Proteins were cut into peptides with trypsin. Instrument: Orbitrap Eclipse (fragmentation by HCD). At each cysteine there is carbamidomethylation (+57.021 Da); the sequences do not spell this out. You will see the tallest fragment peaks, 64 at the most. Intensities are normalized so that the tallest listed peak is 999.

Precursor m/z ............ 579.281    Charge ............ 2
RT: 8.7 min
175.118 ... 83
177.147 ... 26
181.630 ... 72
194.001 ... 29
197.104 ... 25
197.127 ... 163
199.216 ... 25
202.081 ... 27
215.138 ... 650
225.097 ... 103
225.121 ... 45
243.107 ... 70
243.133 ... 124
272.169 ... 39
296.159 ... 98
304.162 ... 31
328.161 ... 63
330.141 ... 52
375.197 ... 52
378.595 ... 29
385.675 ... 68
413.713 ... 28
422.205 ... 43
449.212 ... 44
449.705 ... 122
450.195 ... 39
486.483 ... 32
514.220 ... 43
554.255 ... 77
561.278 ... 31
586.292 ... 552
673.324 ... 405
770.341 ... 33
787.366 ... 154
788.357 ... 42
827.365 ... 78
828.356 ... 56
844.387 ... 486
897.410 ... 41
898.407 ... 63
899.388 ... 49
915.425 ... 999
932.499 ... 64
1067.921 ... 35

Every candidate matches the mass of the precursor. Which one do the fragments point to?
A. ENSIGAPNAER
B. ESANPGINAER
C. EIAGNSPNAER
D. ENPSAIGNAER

C fits best.

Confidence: 0.99
Peak assignments: 175.118 y1, 202.081 internal NS, 215.138 a2, 225.121 b2-H2O, 243.107 internal AGN, 243.133 b2, 296.159 b3-H2O, 304.162 y2, 328.161 y6-H2O++, 330.141 internal AGNS, 375.197 y3, 385.675 y7-NH3++, 449.212 y9-H2O++, 449.705 y9-NH3++, 554.255 b6-H2O, 586.292 y5, 673.324 y6, 770.341 y7-NH3, 787.366 y7, 827.365 y8-NH3, 844.387 y8, 897.410 y9-H2O, 915.425 y9